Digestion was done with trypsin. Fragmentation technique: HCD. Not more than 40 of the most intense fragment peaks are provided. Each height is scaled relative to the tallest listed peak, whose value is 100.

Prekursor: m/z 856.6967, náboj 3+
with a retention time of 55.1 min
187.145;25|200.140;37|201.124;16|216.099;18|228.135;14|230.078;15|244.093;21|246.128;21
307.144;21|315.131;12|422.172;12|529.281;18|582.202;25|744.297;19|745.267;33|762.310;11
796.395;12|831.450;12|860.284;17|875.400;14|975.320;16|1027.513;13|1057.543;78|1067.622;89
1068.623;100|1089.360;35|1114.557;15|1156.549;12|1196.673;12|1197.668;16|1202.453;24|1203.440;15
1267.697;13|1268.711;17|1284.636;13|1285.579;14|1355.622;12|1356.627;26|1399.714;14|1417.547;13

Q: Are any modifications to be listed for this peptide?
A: Yes - carbamidomethylation on C1, carbamidomethylation on C18 and carbamidomethylation on C20.

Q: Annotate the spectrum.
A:
- y8, 1089.360
- y5, 745.267
- y4, 582.202
- y9, 1202.453
- y2, 307.144
- a2, 246.128
- b7-H2O, 744.297
- y6, 860.284
- y7, 975.320
- b8, 875.400
- y11, 1417.547
- y3, 422.172
- b7, 762.310

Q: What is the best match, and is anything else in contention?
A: C[Carbamidomethyl]LDGSQTILYSQLNDDYC[Carbamidomethyl]DC[Carbamidomethyl]K
Estimated confidence: firm